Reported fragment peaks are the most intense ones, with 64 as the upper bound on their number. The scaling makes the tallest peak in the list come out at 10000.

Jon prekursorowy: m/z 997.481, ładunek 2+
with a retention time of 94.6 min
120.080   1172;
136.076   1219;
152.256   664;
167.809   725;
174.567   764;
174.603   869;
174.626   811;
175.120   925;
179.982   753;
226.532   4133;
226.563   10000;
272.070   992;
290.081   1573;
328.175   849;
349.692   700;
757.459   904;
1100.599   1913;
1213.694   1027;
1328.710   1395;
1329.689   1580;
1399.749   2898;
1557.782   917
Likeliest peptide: EC(cam)FSAADLDDLNIEIIR
Confidence: 99%
Elemental formula: C85H136N22O31S; Share of listed intensity explained: 35%; Cleavages seen: 7 of 16
What each peak is: 120.080 Imm-F, 175.120 y1, 272.070 b2-H2O, 290.081 b2, 757.459 y6, 1100.599 y9, 1213.694 y10, 1328.710 y11, 1399.749 y12

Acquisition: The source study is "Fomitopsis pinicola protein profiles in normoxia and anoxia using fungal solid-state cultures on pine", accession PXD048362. Origin (species): Fomitopsis pinicola. The peptides result from digestion with trypsin. Acquisition instrument: Orbitrap Exploris 480.